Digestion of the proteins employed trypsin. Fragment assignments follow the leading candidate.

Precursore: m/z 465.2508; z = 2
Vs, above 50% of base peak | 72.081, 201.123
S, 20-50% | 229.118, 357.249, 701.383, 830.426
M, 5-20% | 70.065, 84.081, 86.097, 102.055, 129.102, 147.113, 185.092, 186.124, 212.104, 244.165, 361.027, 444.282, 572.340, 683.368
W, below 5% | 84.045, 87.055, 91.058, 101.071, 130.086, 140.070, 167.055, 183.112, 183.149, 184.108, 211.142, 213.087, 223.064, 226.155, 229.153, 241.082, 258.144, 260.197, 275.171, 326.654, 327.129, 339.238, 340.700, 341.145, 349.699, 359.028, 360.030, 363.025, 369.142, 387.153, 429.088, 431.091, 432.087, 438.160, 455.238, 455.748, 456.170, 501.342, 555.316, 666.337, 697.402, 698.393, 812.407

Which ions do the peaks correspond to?
ion	m/z
y1	147.113
y2	260.197
y3	357.249
y4	444.282
y5	572.340
y6	701.383
y7	830.426
b2	229.118
y1-18	129.102
y1-17	130.086
y3-18	339.238
y5-17	555.316
y6-18	683.368
a2	201.123
PL-28 internal	183.149
SP internal	185.092
PL internal	211.142
EEQ-18 internal	369.142
EEQ internal	387.153
imm. P	70.065
imm. V	72.081
imm. E-18	84.045
imm. K-17	84.081
imm. L/I	86.097
imm. Q	101.071
imm. E	102.055

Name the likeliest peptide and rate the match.
VEEQSPLK (99%)

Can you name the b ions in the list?
b2.